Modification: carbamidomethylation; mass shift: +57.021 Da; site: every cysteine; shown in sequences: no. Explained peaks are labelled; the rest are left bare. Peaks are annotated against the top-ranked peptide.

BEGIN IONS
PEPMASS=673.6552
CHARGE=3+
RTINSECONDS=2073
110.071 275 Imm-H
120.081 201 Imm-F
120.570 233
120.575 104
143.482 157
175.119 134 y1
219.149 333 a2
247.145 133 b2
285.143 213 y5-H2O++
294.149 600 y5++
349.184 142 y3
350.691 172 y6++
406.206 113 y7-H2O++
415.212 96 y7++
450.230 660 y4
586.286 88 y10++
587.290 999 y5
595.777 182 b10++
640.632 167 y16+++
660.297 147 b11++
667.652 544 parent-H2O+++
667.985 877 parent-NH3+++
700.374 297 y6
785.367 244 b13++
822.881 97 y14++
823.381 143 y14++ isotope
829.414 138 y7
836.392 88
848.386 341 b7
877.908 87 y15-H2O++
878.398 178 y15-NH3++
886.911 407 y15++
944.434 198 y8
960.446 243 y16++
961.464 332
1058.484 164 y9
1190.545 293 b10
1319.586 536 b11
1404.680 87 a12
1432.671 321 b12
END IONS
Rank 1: VFQSRDDINDEIHTSSR (confidence 0.99)
PTMs: none
Monoisotopic mass: 2017.9453 Da
Share of listed intensity explained: 92%
Bond coverage: 12 of 16
Specificity: one end was not made by the enzyme
Order not shown by the fragments: S4-D7

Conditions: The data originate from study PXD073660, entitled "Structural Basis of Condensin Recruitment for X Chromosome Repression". organism=Caenorhabditis elegans. Recorded for this sample: treatment: BS3 cross-linking; dose: 0.5 mM BS3; extract: in-gel trypsin digest of cross-linked bands. The digestion used trypsin. The data come from Orbitrap Ascend.